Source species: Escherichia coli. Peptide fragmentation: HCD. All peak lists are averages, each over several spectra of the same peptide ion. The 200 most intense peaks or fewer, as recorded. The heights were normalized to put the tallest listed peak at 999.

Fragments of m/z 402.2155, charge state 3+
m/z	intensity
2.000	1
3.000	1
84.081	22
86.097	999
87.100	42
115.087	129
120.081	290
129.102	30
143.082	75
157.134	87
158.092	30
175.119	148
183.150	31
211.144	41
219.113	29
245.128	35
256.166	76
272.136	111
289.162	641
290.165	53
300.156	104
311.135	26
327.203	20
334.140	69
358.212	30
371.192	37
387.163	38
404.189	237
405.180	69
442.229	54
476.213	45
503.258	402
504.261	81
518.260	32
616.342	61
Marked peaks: imm L/I 86.097 | imm L/I 13C 87.100 | a(2) 115.087 | imm F 120.081 | b(2) 143.082 | y(1)-NH3 158.092 | y(1) 175.119 | b(3) 256.166 | y(2)-NH3 272.136 | y(2) 289.162 | y(2) 13C 290.165 | internal LAD 300.156 | b(4) 327.203 | internal ADF 334.140 | internal ALAD 371.192 | y(3)-NH3 387.163 | y(3) 404.189 | b(5) 442.229 | y(4) 503.258 | y(4) 13C 504.261 | y(5) 616.342
Best match: AALADFIVDNR (confidence 0.99)
PTMs: none
Theoretical neutral mass: 1203.6248 Da
Intensity explained: 89%
From protein: Beta-1,6-galactofuranosyltransferase WbbI (wbbI, P37749)
Residues: 263-273
Organism: Escherichia coli